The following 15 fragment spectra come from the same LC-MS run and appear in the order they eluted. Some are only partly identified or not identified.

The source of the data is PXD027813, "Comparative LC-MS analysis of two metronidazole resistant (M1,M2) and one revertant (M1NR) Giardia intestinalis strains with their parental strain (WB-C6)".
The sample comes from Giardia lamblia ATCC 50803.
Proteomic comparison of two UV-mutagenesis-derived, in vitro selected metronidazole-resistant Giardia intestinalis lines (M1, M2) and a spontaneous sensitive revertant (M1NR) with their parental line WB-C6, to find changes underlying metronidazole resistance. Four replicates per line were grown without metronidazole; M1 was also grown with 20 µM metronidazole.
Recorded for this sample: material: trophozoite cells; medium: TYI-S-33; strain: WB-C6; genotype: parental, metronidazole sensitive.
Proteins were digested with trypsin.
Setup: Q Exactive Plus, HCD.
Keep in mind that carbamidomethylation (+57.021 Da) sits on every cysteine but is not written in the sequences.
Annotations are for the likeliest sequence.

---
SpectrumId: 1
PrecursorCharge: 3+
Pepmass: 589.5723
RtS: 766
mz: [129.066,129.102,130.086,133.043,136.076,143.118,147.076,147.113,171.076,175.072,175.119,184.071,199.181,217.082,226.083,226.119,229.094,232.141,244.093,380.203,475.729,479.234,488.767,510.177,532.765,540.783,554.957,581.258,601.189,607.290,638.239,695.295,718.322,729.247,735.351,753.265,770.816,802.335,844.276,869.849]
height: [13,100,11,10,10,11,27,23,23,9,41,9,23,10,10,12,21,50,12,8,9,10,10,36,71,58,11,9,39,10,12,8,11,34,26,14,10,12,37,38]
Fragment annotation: none made
Best hit: no peptide assigned
Neutral mass: 1765.695 Da

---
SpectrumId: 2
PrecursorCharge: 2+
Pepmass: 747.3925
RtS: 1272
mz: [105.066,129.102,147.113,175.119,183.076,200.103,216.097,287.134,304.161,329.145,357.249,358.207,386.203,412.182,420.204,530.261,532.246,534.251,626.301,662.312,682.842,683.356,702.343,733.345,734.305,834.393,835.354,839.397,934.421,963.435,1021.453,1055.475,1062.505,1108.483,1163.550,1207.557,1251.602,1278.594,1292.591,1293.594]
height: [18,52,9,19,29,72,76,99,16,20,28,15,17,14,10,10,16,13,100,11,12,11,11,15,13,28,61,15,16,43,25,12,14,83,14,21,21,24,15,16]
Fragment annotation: 175.119: y1 | 304.161: y2 | 530.261: y4 | 702.343: y6 | 839.397: y7 | 420.204: y7^2 | 1055.475: y9 | 1251.602: y11 | 626.301: y11^2 | 682.842: y12^2 | 287.134: y2-17
Best hit: KLPVSEHATPEER selected as M+1
Confidence: fairly high, 90%
Alternative assignments: none close
PTMs: none
Neutral mass: 1492.770 Da (M+1 peak)

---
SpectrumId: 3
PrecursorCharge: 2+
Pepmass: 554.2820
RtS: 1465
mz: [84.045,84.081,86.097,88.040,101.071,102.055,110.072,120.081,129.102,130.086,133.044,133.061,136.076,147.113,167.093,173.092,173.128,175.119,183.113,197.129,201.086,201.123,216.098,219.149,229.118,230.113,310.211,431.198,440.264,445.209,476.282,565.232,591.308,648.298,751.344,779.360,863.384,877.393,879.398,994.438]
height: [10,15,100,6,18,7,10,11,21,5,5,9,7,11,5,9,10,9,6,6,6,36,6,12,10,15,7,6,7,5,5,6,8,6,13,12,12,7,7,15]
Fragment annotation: 147.113: y1 | 751.344: y5 | 201.123: b2 | 129.102: y1-18 | 130.086: y1-17 | 183.113: b2-18 | 173.128: a2 | 84.081: immonium K-17 | 86.097: immonium L/I | 120.081: immonium F | 136.076: immonium Y
Best hit: SLGVYFYMK
Confidence: low, 55%
Alternative assignments: none close
Neutral mass: 1106.549 Da

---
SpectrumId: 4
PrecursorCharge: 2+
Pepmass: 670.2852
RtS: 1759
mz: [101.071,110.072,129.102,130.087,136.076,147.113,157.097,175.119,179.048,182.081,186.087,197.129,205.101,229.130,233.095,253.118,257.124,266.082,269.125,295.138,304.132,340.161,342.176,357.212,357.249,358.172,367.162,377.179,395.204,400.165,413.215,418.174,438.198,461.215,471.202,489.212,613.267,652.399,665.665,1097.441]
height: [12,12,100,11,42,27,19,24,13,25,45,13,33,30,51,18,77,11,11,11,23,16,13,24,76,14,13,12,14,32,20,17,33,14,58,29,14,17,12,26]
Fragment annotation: 147.113: y1 | 157.097: b2 | 418.174: b4 | 130.087: y1-17 | 400.165: b4-18 | 129.102: a2
Best hit: VGCTECKGEGDK
Confidence: low, 60%
Alternative assignments: none close
Neutral mass: 1338.556 Da

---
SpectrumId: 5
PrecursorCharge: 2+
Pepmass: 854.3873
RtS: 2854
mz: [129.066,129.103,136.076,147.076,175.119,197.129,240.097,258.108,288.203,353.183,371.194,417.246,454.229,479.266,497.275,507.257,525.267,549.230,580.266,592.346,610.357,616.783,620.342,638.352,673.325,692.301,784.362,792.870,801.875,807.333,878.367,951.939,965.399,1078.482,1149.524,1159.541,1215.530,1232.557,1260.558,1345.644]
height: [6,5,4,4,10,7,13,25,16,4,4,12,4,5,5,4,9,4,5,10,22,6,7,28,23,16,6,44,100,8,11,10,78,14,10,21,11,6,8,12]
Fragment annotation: 417.246: y5 | 1159.541: y12 | 549.230: b5 | 129.103: y1-18
Best hit: DASQFPQNGVCSAAAGK
Confidence: low, 45%
Alternative assignments: none close
Neutral mass: 1706.760 Da

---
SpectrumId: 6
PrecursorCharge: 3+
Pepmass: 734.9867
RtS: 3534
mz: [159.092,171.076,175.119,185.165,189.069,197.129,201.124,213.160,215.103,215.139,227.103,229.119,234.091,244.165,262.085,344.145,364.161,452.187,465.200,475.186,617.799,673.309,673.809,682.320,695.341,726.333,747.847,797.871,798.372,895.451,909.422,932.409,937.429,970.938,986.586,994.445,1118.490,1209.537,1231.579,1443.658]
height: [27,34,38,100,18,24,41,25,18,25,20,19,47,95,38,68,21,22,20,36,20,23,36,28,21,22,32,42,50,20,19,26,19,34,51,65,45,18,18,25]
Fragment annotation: none made
Best hit: no peptide assigned
Neutral mass: 2201.938 Da

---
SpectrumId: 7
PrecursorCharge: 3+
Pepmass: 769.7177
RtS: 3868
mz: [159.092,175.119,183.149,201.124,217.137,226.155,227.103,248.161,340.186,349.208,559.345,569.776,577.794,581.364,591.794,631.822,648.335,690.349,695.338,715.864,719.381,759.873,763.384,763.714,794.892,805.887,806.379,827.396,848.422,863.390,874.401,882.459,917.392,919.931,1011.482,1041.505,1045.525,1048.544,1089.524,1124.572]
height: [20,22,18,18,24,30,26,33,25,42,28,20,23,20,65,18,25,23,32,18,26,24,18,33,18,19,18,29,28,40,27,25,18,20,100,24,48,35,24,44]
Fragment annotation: none made
Best hit: not identified
Neutral mass: 2306.131 Da

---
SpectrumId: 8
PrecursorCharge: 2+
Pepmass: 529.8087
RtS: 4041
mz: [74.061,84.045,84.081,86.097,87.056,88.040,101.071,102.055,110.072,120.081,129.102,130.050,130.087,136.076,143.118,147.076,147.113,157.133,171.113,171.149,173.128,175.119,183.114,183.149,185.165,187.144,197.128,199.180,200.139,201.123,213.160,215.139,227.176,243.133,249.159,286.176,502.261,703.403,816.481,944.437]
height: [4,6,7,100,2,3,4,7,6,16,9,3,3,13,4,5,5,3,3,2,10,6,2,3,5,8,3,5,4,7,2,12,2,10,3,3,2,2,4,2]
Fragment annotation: 147.113: y1 | 703.403: y6 | 816.481: y7 | 243.133: b2 | 129.102: y1-18 | 130.087: y1-17 | 215.139: a2 | 173.128: int(IS-28) | 183.114: int(IS-18) | 201.123: int(IS) | 84.045: immonium E-18 | 84.081: immonium K-17 | 86.097: immonium L/I | 87.056: immonium N | 102.055: immonium E
Best hit: LELEISNLK
Confidence: low, 50%
Alternative assignments: none close
Neutral mass: 1057.603 Da

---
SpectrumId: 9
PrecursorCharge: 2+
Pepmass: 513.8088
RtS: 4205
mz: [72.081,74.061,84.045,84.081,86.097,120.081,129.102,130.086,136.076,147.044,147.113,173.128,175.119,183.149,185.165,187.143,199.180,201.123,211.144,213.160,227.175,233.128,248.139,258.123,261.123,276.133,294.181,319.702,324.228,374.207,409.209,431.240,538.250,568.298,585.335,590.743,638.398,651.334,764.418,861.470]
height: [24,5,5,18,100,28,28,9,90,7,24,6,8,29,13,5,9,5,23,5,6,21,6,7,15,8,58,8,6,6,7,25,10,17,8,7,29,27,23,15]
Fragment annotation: 175.119: y1 | 638.398: y6 | 319.702: y6^2 | 276.133: b2 | 258.123: b2-18 | 248.139: a2 | 72.081: immonium V | 84.045: immonium Q-17 | 86.097: immonium L/I | 120.081: immonium F
Best hit: QFIPGLPVR
Confidence: low, 40%
Alternative assignments: none close
Neutral mass: 1025.603 Da

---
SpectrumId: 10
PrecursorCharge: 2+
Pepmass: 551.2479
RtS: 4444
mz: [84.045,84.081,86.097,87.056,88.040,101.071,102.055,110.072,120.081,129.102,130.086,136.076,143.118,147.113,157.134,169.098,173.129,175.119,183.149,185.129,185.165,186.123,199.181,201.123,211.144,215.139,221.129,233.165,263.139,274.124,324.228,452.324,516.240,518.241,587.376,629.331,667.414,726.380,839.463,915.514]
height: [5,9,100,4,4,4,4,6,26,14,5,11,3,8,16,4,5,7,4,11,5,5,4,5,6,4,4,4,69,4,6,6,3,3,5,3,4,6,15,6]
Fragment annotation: none made
Best hit: no confident match
Neutral mass: 1100.481 Da

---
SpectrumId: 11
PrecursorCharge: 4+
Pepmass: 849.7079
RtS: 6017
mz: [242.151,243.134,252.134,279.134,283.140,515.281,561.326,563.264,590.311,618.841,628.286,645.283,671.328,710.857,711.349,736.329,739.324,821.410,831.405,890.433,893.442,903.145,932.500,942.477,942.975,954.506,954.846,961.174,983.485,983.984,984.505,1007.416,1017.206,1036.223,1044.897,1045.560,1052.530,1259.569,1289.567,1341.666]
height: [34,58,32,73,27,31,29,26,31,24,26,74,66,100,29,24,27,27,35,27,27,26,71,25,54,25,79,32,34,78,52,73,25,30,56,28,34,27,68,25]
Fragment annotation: none made
Best hit: no confident match
Neutral mass: 3394.802 Da

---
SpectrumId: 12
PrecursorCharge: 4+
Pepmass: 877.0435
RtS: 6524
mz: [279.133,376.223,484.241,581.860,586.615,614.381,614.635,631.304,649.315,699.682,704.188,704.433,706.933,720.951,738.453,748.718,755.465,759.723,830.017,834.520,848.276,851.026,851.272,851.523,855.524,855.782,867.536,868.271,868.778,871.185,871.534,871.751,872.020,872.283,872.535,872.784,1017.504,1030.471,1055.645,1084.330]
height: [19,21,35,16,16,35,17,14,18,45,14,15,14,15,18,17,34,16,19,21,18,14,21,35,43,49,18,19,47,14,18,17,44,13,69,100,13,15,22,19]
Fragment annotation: none made
Best hit: none found
Neutral mass: 3504.145 Da

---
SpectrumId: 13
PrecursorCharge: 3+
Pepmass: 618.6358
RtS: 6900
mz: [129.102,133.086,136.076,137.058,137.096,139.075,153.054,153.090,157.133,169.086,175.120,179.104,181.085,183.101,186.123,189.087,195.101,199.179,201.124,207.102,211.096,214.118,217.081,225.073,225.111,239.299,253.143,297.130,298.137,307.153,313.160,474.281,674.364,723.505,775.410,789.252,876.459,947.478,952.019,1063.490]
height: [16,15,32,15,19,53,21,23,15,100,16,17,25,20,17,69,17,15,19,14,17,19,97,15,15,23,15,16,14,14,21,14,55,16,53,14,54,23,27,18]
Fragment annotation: 175.120: y1 | 474.281: y3 | 674.364: y5 | 775.410: y6 | 876.459: y7 | 947.478: y8 | 217.081: b2 | 189.087: a2
Best hit: SELDDVFTATTAEWLR
Confidence: fairly high, 90%
Alternative assignments: none close
PTMs: none
Protein: Uncharacterized protein (GL50803_0094117, A0A644EYQ7)
Protein positions: 1468-1483
Protein's organism: Giardia intestinalis
Neutral mass: 1852.886 Da

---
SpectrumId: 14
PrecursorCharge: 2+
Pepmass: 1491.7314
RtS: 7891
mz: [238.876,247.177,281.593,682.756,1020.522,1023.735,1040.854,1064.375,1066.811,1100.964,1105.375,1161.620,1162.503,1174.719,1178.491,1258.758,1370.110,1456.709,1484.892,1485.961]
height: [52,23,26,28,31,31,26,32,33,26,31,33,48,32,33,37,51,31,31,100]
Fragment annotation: none made
Best hit: unassigned
Neutral mass: 2981.448 Da

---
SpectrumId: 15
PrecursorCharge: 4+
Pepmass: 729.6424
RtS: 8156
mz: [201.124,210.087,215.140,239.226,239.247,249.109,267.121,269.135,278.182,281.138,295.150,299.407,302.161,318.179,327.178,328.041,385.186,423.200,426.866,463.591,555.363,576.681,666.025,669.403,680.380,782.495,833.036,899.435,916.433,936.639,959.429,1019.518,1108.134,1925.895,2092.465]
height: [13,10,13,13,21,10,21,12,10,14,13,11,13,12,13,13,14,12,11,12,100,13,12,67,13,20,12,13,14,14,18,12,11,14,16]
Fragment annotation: 555.363: y5 | 278.182: y5^2 | 669.403: y6 | 782.495: y7 | 899.435: b9
Best hit: AVQDGDTVIIENIHETIDAVLNPLLGR
Confidence: low, 60%
Alternative assignments: none close
Neutral mass: 2914.540 Da